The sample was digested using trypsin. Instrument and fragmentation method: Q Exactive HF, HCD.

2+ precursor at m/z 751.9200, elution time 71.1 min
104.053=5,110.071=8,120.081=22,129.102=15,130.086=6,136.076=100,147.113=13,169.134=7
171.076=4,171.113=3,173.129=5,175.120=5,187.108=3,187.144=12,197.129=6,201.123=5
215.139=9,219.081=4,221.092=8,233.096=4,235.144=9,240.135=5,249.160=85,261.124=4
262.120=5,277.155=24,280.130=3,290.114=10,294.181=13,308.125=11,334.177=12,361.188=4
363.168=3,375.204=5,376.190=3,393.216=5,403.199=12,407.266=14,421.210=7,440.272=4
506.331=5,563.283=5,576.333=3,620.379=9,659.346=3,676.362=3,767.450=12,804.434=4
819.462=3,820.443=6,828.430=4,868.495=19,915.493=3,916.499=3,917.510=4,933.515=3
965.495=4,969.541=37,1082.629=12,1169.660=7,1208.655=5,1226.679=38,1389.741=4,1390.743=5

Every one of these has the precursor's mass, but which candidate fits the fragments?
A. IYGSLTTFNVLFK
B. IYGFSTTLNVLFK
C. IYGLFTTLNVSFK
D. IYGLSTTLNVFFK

A fits best.

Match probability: 99%
Annotated peaks:
ion	m/z
immonium F	120.08
y1-H2O	129.10
y1-NH3	130.09
immonium Y	136.08
y1	147.11
internal-SL-CO	173.13
internal-LT-CO	187.14
internal-LT-H2O	197.13
internal-SL	201.12
internal-LT	215.14
internal-YG	221.09
a2	249.16
internal-FN	262.12
b2	277.16
internal-YGS-H2O	290.11
y2	294.18
internal-YGS	308.13
b3	334.18
internal-FNV	361.19
internal-TFN	363.17
a4	393.22
b4-H2O	403.20
y3	407.27
b4	421.21
y4	506.33
y10-H2O++	576.33
y5	620.38
y6	767.45
y7	868.50
y8	969.54
y9	1082.63
y10	1169.66
y11	1226.68
y12	1389.74
y12 M+1	1390.74